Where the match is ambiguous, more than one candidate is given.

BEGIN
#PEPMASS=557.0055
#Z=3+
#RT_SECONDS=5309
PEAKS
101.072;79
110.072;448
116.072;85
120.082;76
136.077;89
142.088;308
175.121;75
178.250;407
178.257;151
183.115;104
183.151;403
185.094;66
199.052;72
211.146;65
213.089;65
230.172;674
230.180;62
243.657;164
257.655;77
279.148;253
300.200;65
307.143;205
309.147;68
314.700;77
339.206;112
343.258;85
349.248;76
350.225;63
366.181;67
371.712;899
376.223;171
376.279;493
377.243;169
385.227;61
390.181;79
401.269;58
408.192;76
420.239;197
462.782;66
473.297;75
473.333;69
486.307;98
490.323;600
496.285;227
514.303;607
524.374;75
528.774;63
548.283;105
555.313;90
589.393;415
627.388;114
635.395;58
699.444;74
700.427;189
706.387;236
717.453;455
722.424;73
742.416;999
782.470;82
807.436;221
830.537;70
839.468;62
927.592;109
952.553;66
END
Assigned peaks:
376.279	y1
490.323	y2
589.393	y3
717.453	y4
830.537	y5
927.592	y6
377.243	b1
514.303	b2
257.655	b2++
627.388	b3
742.416	b4
371.712	b4++
839.468	b5
420.239	b5++
952.553	b6
473.297	y2-NH3
699.444	y4-H2O
700.427	y4-NH3
349.248	a1
486.307	a2
183.151	internal PI-CO
185.094	internal DP-CO
211.146	internal PI
213.089	internal DP
339.206	internal PIQ
366.181	internal HLD
101.072	imm Q
110.072	imm H
120.082	imm F
230.172	cleaved tag
Ranking: {"[TMT6plex]-FHLDPIQVNK[TMT6plex]": 0.99}
Molecular formula: C72[13C]8H127N17[15N]2O19
Calculated monoisotopic mass: 1667.9765 Da
Error: +10.9 ppm
Explained intensity: 66%
Backbone bonds with an ion: 9 of 9
Protein: Band 7 protein (Dhaf_0815, B8FWZ2)
Residues: 105-114
Species: Desulfitobacterium hafniense
Cleavage: one end was not made by the enzyme

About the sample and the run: The biological material was derived from Desulfitobacterium hafniense DCB-2. Sample conditions: strain: DCB-2; material: cells; extract: OFF-Gel peptide fraction; fraction: 09. Protease for the digest: trypsin. Precursors were fragmented using HCD; instrument: Orbitrap Fusion Lumos.